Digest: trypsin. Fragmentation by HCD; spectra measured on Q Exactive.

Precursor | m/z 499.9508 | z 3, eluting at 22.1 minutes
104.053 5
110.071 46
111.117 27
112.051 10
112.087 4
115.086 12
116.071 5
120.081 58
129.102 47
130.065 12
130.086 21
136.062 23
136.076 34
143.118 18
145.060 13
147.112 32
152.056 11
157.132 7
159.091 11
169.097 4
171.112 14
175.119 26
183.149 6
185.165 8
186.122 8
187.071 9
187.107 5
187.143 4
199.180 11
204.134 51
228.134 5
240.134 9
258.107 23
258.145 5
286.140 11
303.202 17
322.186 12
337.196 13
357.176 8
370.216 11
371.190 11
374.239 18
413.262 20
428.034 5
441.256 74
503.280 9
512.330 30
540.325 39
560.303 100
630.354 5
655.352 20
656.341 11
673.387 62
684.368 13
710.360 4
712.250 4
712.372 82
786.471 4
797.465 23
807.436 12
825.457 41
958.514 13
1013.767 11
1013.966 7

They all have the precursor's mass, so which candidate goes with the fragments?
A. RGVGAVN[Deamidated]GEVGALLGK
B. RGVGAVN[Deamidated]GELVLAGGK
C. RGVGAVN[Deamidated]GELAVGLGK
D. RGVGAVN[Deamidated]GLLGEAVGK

D fits best.

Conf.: high
Peak labels: {"112.087": "R-NH3 immonium", "129.102": "y(1)-H2O", "130.086": "y(1)-NH3", "143.118": "int AV-CO", "147.112": "y(1)", "171.112": "int AV", "186.122": "y(2)-H2O", "187.071": "int GE", "187.107": "y(2)-NH3", "204.134": "y(2)", "228.134": "int VGA", "258.107": "int GEA", "286.140": "int AVN[Deamidated]", "303.202": "y(3)", "337.196": "y(7)++", "357.176": "int GEAV", "370.216": "b(4)", "371.190": "int LGEA", "374.239": "y(4)", "413.262": "a(5)", "441.256": "b(5)", "503.280": "y(5)", "512.330": "a(6)", "540.325": "b(6)", "560.303": "y(6)", "655.352": "b(7)", "673.387": "y(7)", "712.372": "b(8)", "786.471": "y(8)", "797.465": "a(9)", "825.457": "b(9)", "958.514": "y(10)"}